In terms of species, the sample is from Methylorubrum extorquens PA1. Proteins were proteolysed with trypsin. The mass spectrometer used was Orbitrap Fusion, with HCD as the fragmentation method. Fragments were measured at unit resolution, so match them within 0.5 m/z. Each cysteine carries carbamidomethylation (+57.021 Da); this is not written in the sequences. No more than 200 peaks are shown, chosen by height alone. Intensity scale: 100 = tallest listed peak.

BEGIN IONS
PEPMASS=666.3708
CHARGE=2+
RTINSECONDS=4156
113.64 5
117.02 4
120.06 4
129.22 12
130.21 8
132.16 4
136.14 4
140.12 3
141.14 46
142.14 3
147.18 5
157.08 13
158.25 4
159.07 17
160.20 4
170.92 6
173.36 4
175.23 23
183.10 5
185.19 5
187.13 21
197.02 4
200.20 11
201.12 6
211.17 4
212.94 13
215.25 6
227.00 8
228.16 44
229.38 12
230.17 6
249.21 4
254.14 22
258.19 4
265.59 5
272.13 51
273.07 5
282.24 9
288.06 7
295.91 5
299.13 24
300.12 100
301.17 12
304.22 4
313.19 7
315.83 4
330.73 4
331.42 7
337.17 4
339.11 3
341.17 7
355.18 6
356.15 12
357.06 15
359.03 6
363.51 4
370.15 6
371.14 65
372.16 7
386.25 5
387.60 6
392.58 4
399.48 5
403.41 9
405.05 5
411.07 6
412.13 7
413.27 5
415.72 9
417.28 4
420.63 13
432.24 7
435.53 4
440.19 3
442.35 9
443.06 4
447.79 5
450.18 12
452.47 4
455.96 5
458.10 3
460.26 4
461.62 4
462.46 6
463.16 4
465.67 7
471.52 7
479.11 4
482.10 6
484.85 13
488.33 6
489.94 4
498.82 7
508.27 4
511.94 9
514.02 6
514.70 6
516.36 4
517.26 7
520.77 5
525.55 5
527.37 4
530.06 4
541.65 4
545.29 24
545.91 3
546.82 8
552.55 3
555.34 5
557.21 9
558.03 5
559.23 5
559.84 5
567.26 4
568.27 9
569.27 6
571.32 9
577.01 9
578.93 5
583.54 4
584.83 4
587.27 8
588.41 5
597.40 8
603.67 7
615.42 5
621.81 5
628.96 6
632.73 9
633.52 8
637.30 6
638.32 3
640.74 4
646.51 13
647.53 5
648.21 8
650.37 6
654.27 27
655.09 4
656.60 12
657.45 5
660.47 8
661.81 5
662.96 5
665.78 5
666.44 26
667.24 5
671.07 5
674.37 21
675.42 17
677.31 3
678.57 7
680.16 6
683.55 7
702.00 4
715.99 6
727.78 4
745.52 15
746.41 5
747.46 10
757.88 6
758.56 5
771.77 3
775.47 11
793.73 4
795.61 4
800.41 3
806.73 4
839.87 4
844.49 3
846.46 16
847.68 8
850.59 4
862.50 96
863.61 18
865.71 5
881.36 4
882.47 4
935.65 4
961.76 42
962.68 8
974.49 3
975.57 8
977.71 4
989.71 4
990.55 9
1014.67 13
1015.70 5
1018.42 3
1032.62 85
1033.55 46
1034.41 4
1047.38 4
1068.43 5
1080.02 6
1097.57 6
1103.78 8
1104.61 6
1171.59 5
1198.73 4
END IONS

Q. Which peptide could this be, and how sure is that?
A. LWAVSETLTGVR
How sure: very strong

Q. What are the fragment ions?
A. 300.12 = b2, 862.50 = y8, 1032.62 = y10, 371.14 = b3, 272.13 = a2, 1033.55 = y10 13C, 961.76 = y9, 545.29 = y5, 175.23 = y1, 863.61 = y8 13C, 159.07 = imm. W, 157.08 = y1-H2O, 1014.67 = y10-H2O, 646.51 = y6, 775.47 = y7, 557.21 = b5, 442.35 = a4, 282.24 = b2-H2O, 962.68 = y9 13C, 372.16 = b3 13C, 647.53 = y6 13C, 1015.70 = y10-H2O 13C, 558.03 = b5 13C

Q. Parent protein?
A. SDR family oxidoreductase (KEC54_20445, A0A2N9AN09), residues 292 to 303 (not unique: other genes encoding it, 1).

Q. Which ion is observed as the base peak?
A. That's b2 at m/z 300.12, in other words the first 2 residues (LW), charge 1+.

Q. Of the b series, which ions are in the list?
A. b2, b3 and b5.